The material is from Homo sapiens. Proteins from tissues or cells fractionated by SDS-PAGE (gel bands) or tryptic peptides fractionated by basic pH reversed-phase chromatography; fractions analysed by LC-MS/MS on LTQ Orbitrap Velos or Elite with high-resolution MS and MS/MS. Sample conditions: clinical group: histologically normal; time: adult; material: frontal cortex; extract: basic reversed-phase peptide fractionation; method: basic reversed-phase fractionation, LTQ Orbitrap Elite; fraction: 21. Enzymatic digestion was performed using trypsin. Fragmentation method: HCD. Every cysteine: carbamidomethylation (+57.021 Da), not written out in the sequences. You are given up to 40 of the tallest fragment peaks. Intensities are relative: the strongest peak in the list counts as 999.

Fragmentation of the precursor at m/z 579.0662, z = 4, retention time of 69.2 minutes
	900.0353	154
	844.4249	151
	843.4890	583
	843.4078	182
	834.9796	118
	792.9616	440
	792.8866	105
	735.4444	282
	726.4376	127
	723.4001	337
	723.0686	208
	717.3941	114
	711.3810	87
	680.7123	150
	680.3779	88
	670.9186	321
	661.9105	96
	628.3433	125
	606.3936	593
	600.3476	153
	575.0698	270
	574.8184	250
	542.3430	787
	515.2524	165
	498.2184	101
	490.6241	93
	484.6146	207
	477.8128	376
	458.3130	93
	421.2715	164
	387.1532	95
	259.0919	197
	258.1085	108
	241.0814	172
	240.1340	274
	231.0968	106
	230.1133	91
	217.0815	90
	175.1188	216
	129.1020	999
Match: KQEELTDEEKEIINRVIAR (prob. 0.90)
Modified residues: none
Chemical formula: C98H169N29O35
Error: +0.9 ppm
Protein: Rabphilin-3A (RPH3A, Q9Y2J0)
Observed mass: 2312.236 Da
Residues the ladder does not order: K1-E4, I13-R15, V16-A18
Annotation: y1+ (175.1188), b2-NH3+ (240.1340), int. QEE (387.1532), y7++ (421.2715), y4+ (458.3130), y8++ (477.8128), y12+++ (490.6241), b4-NH3+ (498.2184), b4+ (515.2524), y9++ (542.3430), p-NH3++++ (574.8184), p-NH3++++ iso1 (575.0698), y15+++ (600.3476), y10++ (606.3936), b5+ (628.3433), y11-H2O++ (661.9105), y11++ (670.9186), b6-H2O+ (711.3810), y12-H2O++ (726.4376), y12++ (735.4444), y13++ (792.9616), b7+ (844.4249)